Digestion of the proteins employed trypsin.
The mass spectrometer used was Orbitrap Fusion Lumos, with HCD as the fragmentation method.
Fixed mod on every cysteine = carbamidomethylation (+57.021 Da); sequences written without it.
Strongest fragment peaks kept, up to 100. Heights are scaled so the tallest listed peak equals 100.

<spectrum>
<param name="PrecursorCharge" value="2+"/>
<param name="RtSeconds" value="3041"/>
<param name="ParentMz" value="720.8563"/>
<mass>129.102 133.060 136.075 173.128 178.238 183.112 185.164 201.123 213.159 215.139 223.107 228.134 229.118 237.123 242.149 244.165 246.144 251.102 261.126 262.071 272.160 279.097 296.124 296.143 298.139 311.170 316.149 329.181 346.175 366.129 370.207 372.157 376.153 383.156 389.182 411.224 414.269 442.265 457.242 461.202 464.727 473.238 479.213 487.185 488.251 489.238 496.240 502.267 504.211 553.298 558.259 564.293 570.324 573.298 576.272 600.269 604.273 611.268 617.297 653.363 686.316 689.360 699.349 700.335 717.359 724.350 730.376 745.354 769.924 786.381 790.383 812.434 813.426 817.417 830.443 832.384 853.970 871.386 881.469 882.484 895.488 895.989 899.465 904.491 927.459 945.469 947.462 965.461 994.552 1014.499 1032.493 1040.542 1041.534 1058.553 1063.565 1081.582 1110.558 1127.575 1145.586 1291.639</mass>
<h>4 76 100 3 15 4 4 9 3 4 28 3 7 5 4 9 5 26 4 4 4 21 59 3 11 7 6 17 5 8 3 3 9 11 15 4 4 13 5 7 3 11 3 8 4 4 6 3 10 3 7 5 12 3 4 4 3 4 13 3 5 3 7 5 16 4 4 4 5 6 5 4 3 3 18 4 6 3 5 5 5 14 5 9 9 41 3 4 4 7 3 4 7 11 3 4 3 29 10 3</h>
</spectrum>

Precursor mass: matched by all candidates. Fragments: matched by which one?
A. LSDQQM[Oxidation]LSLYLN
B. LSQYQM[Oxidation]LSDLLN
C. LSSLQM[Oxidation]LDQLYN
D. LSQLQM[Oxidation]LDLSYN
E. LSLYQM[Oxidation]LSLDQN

Candidate D, LSQLQM[Oxidation]LDLSYN.

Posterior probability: 99%
Peak labels: 133.060 y_1, 296.124 y_2, 383.156 y_3, 496.240 y_4, 611.268 y_5, 724.350 y_6, 871.386 y_7, 201.123 b_2, 329.181 b_3, 442.265 b_4, 570.324 b_5, 717.359 b_6, 830.443 b_7, 945.469 b_8, 1058.553 b_9, 1145.586 b_10, 279.097 y_2-NH3, 366.129 y_3-NH3, 479.213 y_4-NH3, 183.112 b_2-H2O, 311.170 b_3-H2O, 553.298 b_5-NH3, 653.363 b_6-CH4SO, 699.349 b_6-H2O, 700.335 b_6-NH3, 812.434 b_7-H2O, 881.469 b_8-CH4SO, 927.459 b_8-H2O, 994.552 b_9-CH4SO, 1040.542 b_9-H2O, 1041.534 b_9-NH3, 1081.582 b_10-CH4SO, 1127.575 b_10-H2O, 173.128 a_2, 414.269 a_4, 689.360 a_6, 223.107 internal SY-CO, 229.118 internal LD, 242.149 internal QL, 251.102 internal SY, 261.126 internal M[Oxidation]L, 298.139 internal DLS-H2O, 316.149 internal DLS, 370.207 internal QLQ, 376.153 internal M[Oxidation]LD, 389.182 internal LQM[Oxidation], 457.242 internal SQLQ, 489.238 internal M[Oxidation]LDL, 502.267 internal LQM[Oxidation]L, 504.211 internal QM[Oxidation]LD, 136.075 imm. Y